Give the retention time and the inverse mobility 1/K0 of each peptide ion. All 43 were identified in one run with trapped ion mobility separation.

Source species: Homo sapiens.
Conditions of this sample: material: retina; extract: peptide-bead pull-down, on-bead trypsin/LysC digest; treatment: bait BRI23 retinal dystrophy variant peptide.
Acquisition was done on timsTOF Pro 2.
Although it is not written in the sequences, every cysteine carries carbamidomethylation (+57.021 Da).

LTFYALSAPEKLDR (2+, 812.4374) RT 32.0 min; 1/K0 = 1.139
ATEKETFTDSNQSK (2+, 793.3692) RT 6.9 min; 1/K0 = 1.046
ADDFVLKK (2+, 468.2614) RT 13.4 min; 1/K0 = 0.818
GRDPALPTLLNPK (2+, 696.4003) RT 27.0 min; 1/K0 = 1.009
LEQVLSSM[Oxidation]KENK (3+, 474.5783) RT 14.9 min; 1/K0 = 0.806
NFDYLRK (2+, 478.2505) RT 15.0 min; 1/K0 = 0.824
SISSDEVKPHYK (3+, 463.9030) RT 8.7 min; 1/K0 = 0.773
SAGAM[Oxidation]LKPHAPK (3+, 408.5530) RT 8.4 min; 1/K0 = 0.753
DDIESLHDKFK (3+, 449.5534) RT 17.7 min; 1/K0 = 0.760
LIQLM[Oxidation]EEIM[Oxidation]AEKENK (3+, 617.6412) RT 37.7 min; 1/K0 = 0.899
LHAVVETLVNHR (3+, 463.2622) RT 17.9 min; 1/K0 = 0.812
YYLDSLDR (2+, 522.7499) RT 22.6 min; 1/K0 = 0.893
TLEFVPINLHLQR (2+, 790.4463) RT 36.8 min; 1/K0 = 1.139
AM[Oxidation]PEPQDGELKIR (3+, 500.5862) RT 19.4 min; 1/K0 = 0.845
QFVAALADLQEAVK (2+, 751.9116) RT 38.5 min; 1/K0 = 1.091
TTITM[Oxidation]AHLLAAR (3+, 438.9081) RT 29.1 min; 1/K0 = 0.800
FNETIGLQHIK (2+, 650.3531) RT 21.0 min; 1/K0 = 1.020
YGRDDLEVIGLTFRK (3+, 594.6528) RT 32.4 min; 1/K0 = 0.913
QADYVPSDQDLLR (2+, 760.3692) RT 26.0 min; 1/K0 = 1.037
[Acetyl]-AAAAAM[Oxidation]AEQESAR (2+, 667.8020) RT 24.0 min; 1/K0 = 1.006
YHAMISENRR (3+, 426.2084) RT 7.5 min; 1/K0 = 0.756
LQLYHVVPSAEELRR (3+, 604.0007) RT 25.9 min; 1/K0 = 0.921
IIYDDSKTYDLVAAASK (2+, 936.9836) RT 29.1 min; 1/K0 = 1.188
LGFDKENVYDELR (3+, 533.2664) RT 27.7 min; 1/K0 = 0.819
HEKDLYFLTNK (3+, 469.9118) RT 19.9 min; 1/K0 = 0.784
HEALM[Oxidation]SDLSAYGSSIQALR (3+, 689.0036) RT 35.1 min; 1/K0 = 0.994
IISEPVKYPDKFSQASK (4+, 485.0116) RT 18.1 min; 1/K0 = 0.829
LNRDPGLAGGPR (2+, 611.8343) RT 9.8 min; 1/K0 = 0.929
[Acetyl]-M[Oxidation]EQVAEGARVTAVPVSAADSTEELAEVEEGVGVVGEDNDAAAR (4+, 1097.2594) RT 40.7 min; 1/K0 = 1.184
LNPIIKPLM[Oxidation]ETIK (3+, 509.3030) RT 34.8 min; 1/K0 = 0.797
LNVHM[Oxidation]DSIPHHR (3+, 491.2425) RT 13.2 min; 1/K0 = 0.786
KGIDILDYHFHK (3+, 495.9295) RT 26.2 min; 1/K0 = 0.786
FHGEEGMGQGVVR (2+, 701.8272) RT 12.7 min; 1/K0 = 0.966
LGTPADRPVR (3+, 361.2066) RT 8.2 min; 1/K0 = 0.755
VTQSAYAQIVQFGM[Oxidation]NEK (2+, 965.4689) RT 35.0 min; 1/K0 = 1.229
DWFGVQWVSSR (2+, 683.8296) RT 39.2 min; 1/K0 = 0.961
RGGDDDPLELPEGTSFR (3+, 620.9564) RT 29.2 min; 1/K0 = 0.918
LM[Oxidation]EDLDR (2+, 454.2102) RT 9.9 min; 1/K0 = 0.797
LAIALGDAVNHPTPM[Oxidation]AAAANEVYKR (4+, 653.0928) RT 31.6 min; 1/K0 = 0.955
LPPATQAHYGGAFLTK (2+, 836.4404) RT 22.6 min; 1/K0 = 1.164
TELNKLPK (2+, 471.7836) RT 10.4 min; 1/K0 = 0.864
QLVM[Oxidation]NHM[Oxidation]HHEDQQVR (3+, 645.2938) RT 8.4 min; 1/K0 = 0.870
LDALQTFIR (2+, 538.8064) RT 34.0 min; 1/K0 = 0.876